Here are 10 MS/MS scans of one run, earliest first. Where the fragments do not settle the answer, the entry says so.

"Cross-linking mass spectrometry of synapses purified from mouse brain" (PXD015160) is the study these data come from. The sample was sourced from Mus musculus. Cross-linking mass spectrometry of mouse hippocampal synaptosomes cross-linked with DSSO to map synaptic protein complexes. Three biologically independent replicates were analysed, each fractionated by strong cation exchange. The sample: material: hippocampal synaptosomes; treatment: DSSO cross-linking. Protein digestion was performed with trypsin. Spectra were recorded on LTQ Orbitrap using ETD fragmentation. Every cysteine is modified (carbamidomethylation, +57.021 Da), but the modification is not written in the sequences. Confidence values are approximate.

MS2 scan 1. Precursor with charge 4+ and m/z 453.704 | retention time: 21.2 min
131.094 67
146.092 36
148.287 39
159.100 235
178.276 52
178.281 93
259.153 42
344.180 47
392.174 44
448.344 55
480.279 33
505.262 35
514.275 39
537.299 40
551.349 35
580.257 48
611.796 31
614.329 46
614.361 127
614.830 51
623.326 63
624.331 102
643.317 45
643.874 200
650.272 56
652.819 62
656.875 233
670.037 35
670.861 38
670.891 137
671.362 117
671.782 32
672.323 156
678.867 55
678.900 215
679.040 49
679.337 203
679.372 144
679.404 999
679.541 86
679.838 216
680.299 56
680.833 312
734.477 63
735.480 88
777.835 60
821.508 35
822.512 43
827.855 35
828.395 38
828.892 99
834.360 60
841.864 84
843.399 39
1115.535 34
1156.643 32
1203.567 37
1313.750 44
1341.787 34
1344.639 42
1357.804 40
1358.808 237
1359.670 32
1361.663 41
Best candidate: GESTLHSCSGHETPGQK (90%)
Explained peaks:
131.094 67 z1
146.092 36 ?
148.287 39 ?
159.100 235 ?
178.276 52 ?
178.281 93 ?
259.153 42 z2
344.180 47 ?
392.174 44 c4
448.344 55 ?
480.279 33 ?
505.262 35 c5
514.275 39 z5
537.299 40 ?
551.349 35 ?
580.257 48 z16^3
611.796 31 ?
614.329 46 ?
614.361 127 ?
614.830 51 ?
623.326 63 ?
624.331 102 ?
643.317 45 z6
643.874 200 ?
650.272 56 c12^2
652.819 62 ?
656.875 233 ?
670.037 35 ?
670.861 38 ?
670.891 137 ?
671.362 117 ?
671.782 32 ?
672.323 156 ?
678.867 55 ?
678.900 215 ?
679.040 49 ?
679.337 203 ?
679.372 144 ?
679.404 999 ?
679.541 86 ?
679.838 216 ?
680.299 56 ?
680.833 312 ?
734.477 63 ?
735.480 88 ?
777.835 60 c15^2
821.508 35 ?
822.512 43 ?
827.855 35 ?
828.395 38 ?
828.892 99 ?
834.360 60 ?
841.864 84 c16^2
843.399 39 ?
1115.535 34 ?
1156.643 32 ?
1203.567 37 ?
1313.750 44 ?
1341.787 34 ?
1344.639 42 ?
1357.804 40 ?
1358.808 237 ?
1359.670 32 ?
1361.663 41 ?

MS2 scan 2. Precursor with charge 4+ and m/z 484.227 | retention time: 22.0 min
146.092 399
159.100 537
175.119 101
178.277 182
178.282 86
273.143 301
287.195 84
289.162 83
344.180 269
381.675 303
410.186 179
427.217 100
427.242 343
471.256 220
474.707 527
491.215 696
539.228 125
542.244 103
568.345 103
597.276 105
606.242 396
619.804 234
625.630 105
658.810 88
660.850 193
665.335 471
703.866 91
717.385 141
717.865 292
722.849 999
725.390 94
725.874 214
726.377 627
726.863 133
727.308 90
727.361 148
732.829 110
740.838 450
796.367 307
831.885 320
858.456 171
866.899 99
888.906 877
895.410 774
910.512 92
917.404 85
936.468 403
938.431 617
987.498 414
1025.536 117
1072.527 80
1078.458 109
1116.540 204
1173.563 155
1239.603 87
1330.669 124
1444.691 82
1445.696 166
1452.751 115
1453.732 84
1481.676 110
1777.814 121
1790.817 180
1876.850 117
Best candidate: [Acetyl]-QRAGSSGARGECDISAGGR (65%) / [Acetyl]-QRAGSSGARGECDISGAGR (5%)
The order of two neighbouring residues is in doubt.
Explained peaks (best match):
146.092 399 ?
159.100 537 z1
175.119 101 y1
178.277 182 ?
178.282 86 ?
273.143 301 z3
287.195 84 ?
289.162 83 y3
344.180 269 z4
381.675 303 ?
410.186 179 ?
427.217 100 ?
427.242 343 ?
471.256 220 c4-H
474.707 527 z9^2
491.215 696 ?
539.228 125 ?
542.244 103 ?
568.345 103 ?
597.276 105 ?
606.242 396 ?
619.804 234 ?
625.630 105 ?
658.810 88 ?
660.850 193 ?
665.335 471 ?
703.866 91 ?
717.385 141 ?
717.865 292 ?
722.849 999 ?
725.390 94 ?
725.874 214 ?
726.377 627 ?
726.863 133 ?
727.308 90 ?
727.361 148 ?
732.829 110 ?
740.838 450 ?
796.367 307 c15^2
831.885 320 c16^2
858.456 171 ?
866.899 99 ?
888.906 877 c18^2
895.410 774 ?
910.512 92 ?
917.404 85 ?
936.468 403 ?
938.431 617 ?
987.498 414 ?
1025.536 117 ?
1072.527 80 ?
1078.458 109 ?
1116.540 204 c11
1173.563 155 ?
1239.603 87 ?
1330.669 124 ?
1444.691 82 ?
1445.696 166 ?
1452.751 115 ?
1453.732 84 ?
1481.676 110 ?
1777.814 121 ?
1790.817 180 ?
1876.850 117 ?

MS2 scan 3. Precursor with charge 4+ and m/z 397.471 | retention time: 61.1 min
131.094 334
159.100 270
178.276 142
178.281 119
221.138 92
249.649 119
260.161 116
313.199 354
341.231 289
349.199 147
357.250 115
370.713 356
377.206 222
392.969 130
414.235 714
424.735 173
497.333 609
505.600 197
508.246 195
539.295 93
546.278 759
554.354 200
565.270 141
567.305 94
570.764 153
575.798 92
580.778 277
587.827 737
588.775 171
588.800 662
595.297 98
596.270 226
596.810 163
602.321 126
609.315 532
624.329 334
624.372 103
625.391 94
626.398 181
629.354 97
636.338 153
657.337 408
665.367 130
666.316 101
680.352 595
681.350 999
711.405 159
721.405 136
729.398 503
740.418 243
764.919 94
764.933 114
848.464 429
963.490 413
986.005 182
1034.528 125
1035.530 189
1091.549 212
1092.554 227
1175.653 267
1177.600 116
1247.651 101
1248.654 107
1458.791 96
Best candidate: ELGPLPSHDAGRLPK (99%)
Explained peaks:
131.094 334 z1
159.100 270 ?
178.276 142 ?
178.281 119 ?
221.138 92 ?
249.649 119 ?
260.161 116 c2
313.199 354 z6^2
341.231 289 z3
349.199 147 ?
357.250 115 y3
370.713 356 z7^2
377.206 222 ?
392.969 130 ?
414.235 714 c4
424.735 173 c8^2
497.333 609 z4
505.600 197 ?
508.246 195 ?
539.295 93 ?
546.278 759 c11^2
554.354 200 z5
565.270 141 ?
567.305 94 ?
570.764 153 ?
575.798 92 ?
580.778 277 ?
587.827 737 z11^2
588.775 171 ?
588.800 662 ?
595.297 98 ?
596.270 226 ?
596.810 163 ?
602.321 126 ?
609.315 532 ?
624.329 334 c12^2
624.372 103 c6
625.391 94 z6
626.398 181 z6+H
629.354 97 ?
636.338 153 ?
657.337 408 ?
665.367 130 ?
666.316 101 ?
680.352 595 ?
681.350 999 ?
711.405 159 c7
721.405 136 z14^2
729.398 503 c14^2
740.418 243 z7
764.919 94 ?
764.933 114 ?
848.464 429 c8
963.490 413 c9
986.005 182 ?
1034.528 125 c10
1035.530 189 ?
1091.549 212 c11
1092.554 227 c11 M+1
1175.653 267 z11+H
1177.600 116 ?
1247.651 101 c12
1248.654 107 c12 M+1
1458.791 96 ?

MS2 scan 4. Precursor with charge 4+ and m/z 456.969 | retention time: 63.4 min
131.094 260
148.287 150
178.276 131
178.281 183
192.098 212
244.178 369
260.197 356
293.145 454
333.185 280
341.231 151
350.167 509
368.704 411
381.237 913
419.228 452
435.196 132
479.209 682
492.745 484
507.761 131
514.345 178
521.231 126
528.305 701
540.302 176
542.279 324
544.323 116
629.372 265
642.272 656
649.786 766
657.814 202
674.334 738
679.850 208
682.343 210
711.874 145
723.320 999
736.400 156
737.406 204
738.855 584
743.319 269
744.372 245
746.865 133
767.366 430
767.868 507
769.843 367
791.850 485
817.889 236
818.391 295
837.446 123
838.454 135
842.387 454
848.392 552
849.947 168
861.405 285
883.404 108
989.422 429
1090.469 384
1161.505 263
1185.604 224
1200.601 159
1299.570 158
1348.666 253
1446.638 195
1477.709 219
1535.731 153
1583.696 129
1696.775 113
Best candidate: SSTGEYTVM[Oxidation]TAHFHLK (99%)
Explained peaks:
131.094 260 z1
148.287 150 ?
178.276 131 ?
178.281 183 ?
192.098 212 c2
244.178 369 z2
260.197 356 y2
293.145 454 c3
333.185 280 z5^2
341.231 151 ?
350.167 509 c4
368.704 411 z6^2
381.237 913 z3
419.228 452 z7^2
435.196 132 ?
479.209 682 c5
492.745 484 z8^2
507.761 131 ?
514.345 178 ?
521.231 126 ?
528.305 701 z4
540.302 176 ?
542.279 324 z9^2
544.323 116 y4
629.372 265 ?
642.272 656 c6
649.786 766 c12^2
657.814 202 ?
674.334 738 z11^2
679.850 208 ?
682.343 210 ?
711.874 145 ?
723.320 999 c13^2
736.400 156 z6
737.406 204 z6+H
738.855 584 z12^2
743.319 269 c7
744.372 245 ?
746.865 133 ?
767.366 430 z13^2
767.868 507 z13^2 M+1
769.843 367 ?
791.850 485 c14^2
817.889 236 z14^2
818.391 295 z14^2 M+1
837.446 123 z7
838.454 135 z7+H
842.387 454 c8
848.392 552 c15^2
849.947 168 ?
861.405 285 z15^2
883.404 108 ?
989.422 429 c9
1090.469 384 c10
1161.505 263 c11
1185.604 224 z10+H
1200.601 159 ?
1299.570 158 ?
1348.666 253 z11+H
1446.638 195 ?
1477.709 219 z12+H
1535.731 153 ?
1583.696 129 ?
1696.775 113 ?

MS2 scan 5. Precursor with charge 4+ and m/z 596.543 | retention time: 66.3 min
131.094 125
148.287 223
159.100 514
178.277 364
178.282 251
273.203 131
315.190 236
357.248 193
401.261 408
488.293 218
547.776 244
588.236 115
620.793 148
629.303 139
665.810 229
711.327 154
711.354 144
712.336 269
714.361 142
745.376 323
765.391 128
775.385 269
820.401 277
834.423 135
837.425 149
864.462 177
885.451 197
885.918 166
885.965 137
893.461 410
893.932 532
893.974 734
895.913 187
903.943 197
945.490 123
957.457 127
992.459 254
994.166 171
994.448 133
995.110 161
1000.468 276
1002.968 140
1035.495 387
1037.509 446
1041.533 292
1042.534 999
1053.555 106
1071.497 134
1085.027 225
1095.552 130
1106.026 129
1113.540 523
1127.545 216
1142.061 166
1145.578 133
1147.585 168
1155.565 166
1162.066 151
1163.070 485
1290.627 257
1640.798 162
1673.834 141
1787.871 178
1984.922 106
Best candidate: RVQSCPDPAVYGVVQSGDHVGR (99%)
Explained peaks:
131.094 125 ?
148.287 223 ?
159.100 514 z1
178.277 364 ?
178.282 251 ?
273.203 131 c2
315.190 236 z3
357.248 193 ?
401.261 408 c3
488.293 218 c4
547.776 244 z11^2
588.236 115 ?
620.793 148 ?
629.303 139 z12^2
665.810 229 ?
711.327 154 z7
711.354 144 ?
712.336 269 z7+H
714.361 142 z14^2
745.376 323 c6
765.391 128 ?
775.385 269 ?
820.401 277 z16^2
834.423 135 ?
837.425 149 c15^2
864.462 177 ?
885.451 197 ?
885.918 166 ?
885.965 137 ?
893.461 410 ?
893.932 532 ?
893.974 734 ?
895.913 187 ?
903.943 197 ?
945.490 123 ?
957.457 127 c8
992.459 254 z19^2
994.166 171 ?
994.448 133 ?
995.110 161 ?
1000.468 276 ?
1002.968 140 ?
1035.495 387 c19^2
1037.509 446 ?
1041.533 292 ?
1042.534 999 ?
1053.555 106 ?
1071.497 134 ?
1085.027 225 c20^2
1095.552 130 z11+H
1106.026 129 z21^2
1113.540 523 c21^2
1127.545 216 ?
1142.061 166 ?
1145.578 133 ?
1147.585 168 ?
1155.565 166 ?
1162.066 151 ?
1163.070 485 ?
1290.627 257 c11
1640.798 162 z16+H
1673.834 141 c15
1787.871 178 ?
1984.922 106 z19+H

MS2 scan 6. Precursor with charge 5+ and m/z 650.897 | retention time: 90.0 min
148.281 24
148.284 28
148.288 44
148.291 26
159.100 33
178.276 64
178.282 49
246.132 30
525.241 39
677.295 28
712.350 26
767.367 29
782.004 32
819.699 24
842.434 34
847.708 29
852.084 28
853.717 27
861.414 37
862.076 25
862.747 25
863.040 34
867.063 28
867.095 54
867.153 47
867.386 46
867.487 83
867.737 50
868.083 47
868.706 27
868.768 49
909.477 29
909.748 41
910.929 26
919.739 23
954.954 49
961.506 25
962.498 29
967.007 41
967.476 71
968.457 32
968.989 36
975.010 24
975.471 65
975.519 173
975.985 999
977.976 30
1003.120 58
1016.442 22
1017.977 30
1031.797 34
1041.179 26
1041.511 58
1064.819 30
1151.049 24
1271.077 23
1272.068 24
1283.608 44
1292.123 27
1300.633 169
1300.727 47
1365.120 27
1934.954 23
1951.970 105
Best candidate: ASDPHLGTLSPEDSELETHDM[Oxidation]FPDTIHSR (60%)
Explained peaks:
148.281 24 ?
148.284 28 ?
148.288 44 ?
148.291 26 ?
159.100 33 z1
178.276 64 ?
178.282 49 ?
246.132 30 z2
525.241 39 c5
677.295 28 z17^3
712.350 26 z6
767.367 29 ?
782.004 32 ?
819.699 24 ?
842.434 34 ?
847.708 29 ?
852.084 28 ?
853.717 27 ?
861.414 37 ?
862.076 25 ?
862.747 25 ?
863.040 34 ?
867.063 28 ?
867.095 54 ?
867.153 47 ?
867.386 46 ?
867.487 83 ?
867.737 50 ?
868.083 47 ?
868.706 27 ?
868.768 49 ?
909.477 29 c9
909.748 41 z24^3
910.929 26 ?
919.739 23 ?
954.954 49 ?
961.506 25 ?
962.498 29 ?
967.007 41 ?
967.476 71 ?
968.457 32 ?
968.989 36 ?
975.010 24 ?
975.471 65 ?
975.519 173 ?
975.985 999 ?
977.976 30 ?
1003.120 58 ?
1016.442 22 ?
1017.977 30 ?
1031.797 34 c28^3
1041.179 26 ?
1041.511 58 ?
1064.819 30 ?
1151.049 24 ?
1271.077 23 ?
1272.068 24 ?
1283.608 44 ?
1292.123 27 ?
1300.633 169 ?
1300.727 47 ?
1365.120 27 ?
1934.954 23 ?
1951.970 105 ?

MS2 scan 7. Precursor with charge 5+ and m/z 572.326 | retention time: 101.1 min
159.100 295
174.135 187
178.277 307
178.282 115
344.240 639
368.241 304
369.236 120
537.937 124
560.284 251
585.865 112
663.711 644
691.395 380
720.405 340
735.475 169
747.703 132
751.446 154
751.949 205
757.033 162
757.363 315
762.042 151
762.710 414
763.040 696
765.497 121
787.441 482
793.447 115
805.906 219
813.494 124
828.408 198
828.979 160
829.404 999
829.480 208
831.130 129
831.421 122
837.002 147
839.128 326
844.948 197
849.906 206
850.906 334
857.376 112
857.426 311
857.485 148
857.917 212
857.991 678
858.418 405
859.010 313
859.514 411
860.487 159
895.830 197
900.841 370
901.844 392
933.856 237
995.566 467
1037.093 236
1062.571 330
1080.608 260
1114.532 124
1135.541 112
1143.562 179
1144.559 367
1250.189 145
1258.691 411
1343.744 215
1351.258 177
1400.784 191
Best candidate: RLGSPATSVPGM[Oxidation]GLHPPGPPLARPILPR (90%)
Explained peaks:
159.100 295 z1
174.135 187 c1
178.277 307 ?
178.282 115 ?
344.240 639 c3
368.241 304 z6^2
369.236 120 z3
537.937 124 ?
560.284 251 ?
585.865 112 z11^2
663.711 644 ?
691.395 380 z20^3
720.405 340 z21^3
735.475 169 z6
747.703 132 ?
751.446 154 z14^2
751.949 205 z14^2 M+1
757.033 162 ?
757.363 315 ?
762.042 151 ?
762.710 414 ?
763.040 696 ?
765.497 121 ?
787.441 482 c8
793.447 115 ?
805.906 219 ?
813.494 124 ?
828.408 198 ?
828.979 160 ?
829.404 999 ?
829.480 208 ?
831.130 129 ?
831.421 122 ?
837.002 147 ?
839.128 326 z25^3
844.948 197 c17^2
849.906 206 ?
850.906 334 ?
857.376 112 ?
857.426 311 ?
857.485 148 ?
857.917 212 ?
857.991 678 ?
858.418 405 ?
859.010 313 ?
859.514 411 ?
860.487 159 ?
895.830 197 z27^3
900.841 370 c27^3
901.844 392 ?
933.856 237 ?
995.566 467 ?
1037.093 236 ?
1062.571 330 c22^2
1080.608 260 ?
1114.532 124 ?
1135.541 112 ?
1143.562 179 ?
1144.559 367 ?
1250.189 145 ?
1258.691 411 ?
1343.744 215 ?
1351.258 177 ?
1400.784 191 ?

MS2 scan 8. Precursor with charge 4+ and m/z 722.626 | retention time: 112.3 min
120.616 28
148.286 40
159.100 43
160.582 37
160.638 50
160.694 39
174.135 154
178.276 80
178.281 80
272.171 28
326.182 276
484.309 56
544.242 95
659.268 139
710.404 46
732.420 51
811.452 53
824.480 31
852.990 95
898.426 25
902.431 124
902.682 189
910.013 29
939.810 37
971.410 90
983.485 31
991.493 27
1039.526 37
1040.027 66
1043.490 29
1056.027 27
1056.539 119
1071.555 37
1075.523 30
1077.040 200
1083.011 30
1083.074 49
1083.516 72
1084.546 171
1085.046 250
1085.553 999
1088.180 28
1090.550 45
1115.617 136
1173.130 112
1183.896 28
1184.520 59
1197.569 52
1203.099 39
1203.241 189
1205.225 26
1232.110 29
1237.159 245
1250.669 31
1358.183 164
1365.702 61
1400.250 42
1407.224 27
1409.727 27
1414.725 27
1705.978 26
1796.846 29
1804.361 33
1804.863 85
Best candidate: RRPGEPTLIPELSLAGNVTPNDQCPR (99%)
Explained peaks:
120.616 28 ?
148.286 40 ?
159.100 43 z1
160.582 37 ?
160.638 50 ?
160.694 39 ?
174.135 154 c1
178.276 80 ?
178.281 80 ?
272.171 28 y2
326.182 276 ?
484.309 56 c4
544.242 95 z4
659.268 139 z5
710.404 46 c6
732.420 51 c13^2
811.452 53 c7
824.480 31 c15^2
852.990 95 c16^2
898.426 25 ?
902.431 124 ?
902.682 189 ?
910.013 29 c17^2
939.810 37 ?
971.410 90 z8
983.485 31 ?
991.493 27 ?
1039.526 37 z19^2
1040.027 66 z19^2 M+1
1043.490 29 ?
1056.027 27 ?
1056.539 119 ?
1071.555 37 ?
1075.523 30 ?
1077.040 200 ?
1083.011 30 ?
1083.074 49 ?
1083.516 72 ?
1084.546 171 ?
1085.046 250 ?
1085.553 999 ?
1088.180 28 ?
1090.550 45 ?
1115.617 136 c21^2
1173.130 112 c22^2
1183.896 28 ?
1184.520 59 z10
1197.569 52 ?
1203.099 39 z22^2
1203.241 189 ?
1205.225 26 ?
1232.110 29 ?
1237.159 245 c23^2
1250.669 31 ?
1358.183 164 z25^2
1365.702 61 c25^2
1400.250 42 ?
1407.224 27 ?
1409.727 27 ?
1414.725 27 ?
1705.978 26 ?
1796.846 29 ?
1804.361 33 ?
1804.863 85 ?

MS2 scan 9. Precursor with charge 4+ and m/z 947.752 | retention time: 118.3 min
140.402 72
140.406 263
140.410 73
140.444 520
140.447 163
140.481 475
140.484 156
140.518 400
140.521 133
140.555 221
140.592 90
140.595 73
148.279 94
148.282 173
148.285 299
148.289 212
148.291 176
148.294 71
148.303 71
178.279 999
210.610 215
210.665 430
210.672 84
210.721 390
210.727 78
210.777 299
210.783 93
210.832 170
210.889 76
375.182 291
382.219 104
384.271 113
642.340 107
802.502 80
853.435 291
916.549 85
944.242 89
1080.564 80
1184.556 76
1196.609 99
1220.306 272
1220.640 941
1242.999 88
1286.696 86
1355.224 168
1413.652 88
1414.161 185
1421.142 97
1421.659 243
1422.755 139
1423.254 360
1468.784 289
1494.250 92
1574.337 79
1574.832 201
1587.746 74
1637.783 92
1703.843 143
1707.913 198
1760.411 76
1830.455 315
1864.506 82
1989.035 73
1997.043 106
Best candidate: RPLHPALNQPGSLQPLSFQNPVYHLNNPVPAM[Oxidation]PK (90%)
Explained peaks:
140.402 72 ?
140.406 263 ?
140.410 73 ?
140.444 520 ?
140.447 163 ?
140.481 475 ?
140.484 156 ?
140.518 400 ?
140.521 133 ?
140.555 221 ?
140.592 90 ?
140.595 73 ?
148.279 94 ?
148.282 173 ?
148.285 299 ?
148.289 212 ?
148.291 176 ?
148.294 71 ?
148.303 71 ?
178.279 999 ?
210.610 215 ?
210.665 430 ?
210.672 84 ?
210.721 390 ?
210.727 78 ?
210.777 299 ?
210.783 93 ?
210.832 170 ?
210.889 76 ?
375.182 291 z3
382.219 104 ?
384.271 113 c3
642.340 107 z6
802.502 80 c7
853.435 291 z8
916.549 85 c8
944.242 89 ?
1080.564 80 z10
1184.556 76 ?
1196.609 99 ?
1220.306 272 c33^3
1220.640 941 c33^3 M+1
1242.999 88 ?
1286.696 86 c23^2
1355.224 168 c24^2
1413.652 88 ?
1414.161 185 ?
1421.142 97 ?
1421.659 243 ?
1422.755 139 ?
1423.254 360 ?
1468.784 289 c26^2
1494.250 92 z27^2
1574.337 79 c28^2
1574.832 201 c28^2 M+1
1587.746 74 ?
1637.783 92 ?
1703.843 143 ?
1707.913 198 c31^2
1760.411 76 ?
1830.455 315 ?
1864.506 82 ?
1989.035 73 ?
1997.043 106 ?

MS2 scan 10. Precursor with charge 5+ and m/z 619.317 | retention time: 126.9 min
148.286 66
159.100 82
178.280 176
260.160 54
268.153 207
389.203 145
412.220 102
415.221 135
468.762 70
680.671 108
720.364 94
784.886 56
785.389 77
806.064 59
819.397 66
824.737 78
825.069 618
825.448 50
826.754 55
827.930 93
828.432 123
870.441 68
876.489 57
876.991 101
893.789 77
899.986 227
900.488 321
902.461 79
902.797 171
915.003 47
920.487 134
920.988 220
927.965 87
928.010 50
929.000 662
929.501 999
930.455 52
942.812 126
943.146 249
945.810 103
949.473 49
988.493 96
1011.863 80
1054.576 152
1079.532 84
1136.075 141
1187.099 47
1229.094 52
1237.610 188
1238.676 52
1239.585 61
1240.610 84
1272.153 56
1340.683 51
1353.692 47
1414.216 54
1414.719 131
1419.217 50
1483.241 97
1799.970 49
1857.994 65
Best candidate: IEEIPLDQVDIDKENEM[Oxidation]LITVAHFHK (90%)
Explained peaks:
148.286 66 ?
159.100 82 ?
178.280 176 ?
260.160 54 c2
268.153 207 z2
389.203 145 c3
412.220 102 z7^2
415.221 135 z3
468.762 70 z8^2
680.671 108 z17^3
720.364 94 z12^2
784.886 56 z13^2
785.389 77 z13^2 M+1
806.064 59 ?
819.397 66 ?
824.737 78 ?
825.069 618 ?
825.448 50 ?
826.754 55 ?
827.930 93 c14^2
828.432 123 c14^2 M+1
870.441 68 ?
876.489 57 ?
876.991 101 ?
893.789 77 c23^3
899.986 227 ?
900.488 321 ?
902.461 79 z23^3
902.797 171 z23^3 M+1
915.003 47 ?
920.487 134 ?
920.988 220 ?
927.965 87 ?
928.010 50 ?
929.000 662 ?
929.501 999 ?
930.455 52 ?
942.812 126 c24^3
943.146 249 c24^3 M+1
945.810 103 ?
949.473 49 c16^2
988.493 96 c25^3
1011.863 80 ?
1054.576 152 c9
1079.532 84 c18^2
1136.075 141 c19^2
1187.099 47 ?
1229.094 52 ?
1237.610 188 ?
1238.676 52 ?
1239.585 61 ?
1240.610 84 ?
1272.153 56 ?
1340.683 51 ?
1353.692 47 ?
1414.216 54 ?
1414.719 131 ?
1419.217 50 ?
1483.241 97 ?
1799.970 49 ?
1857.994 65 ?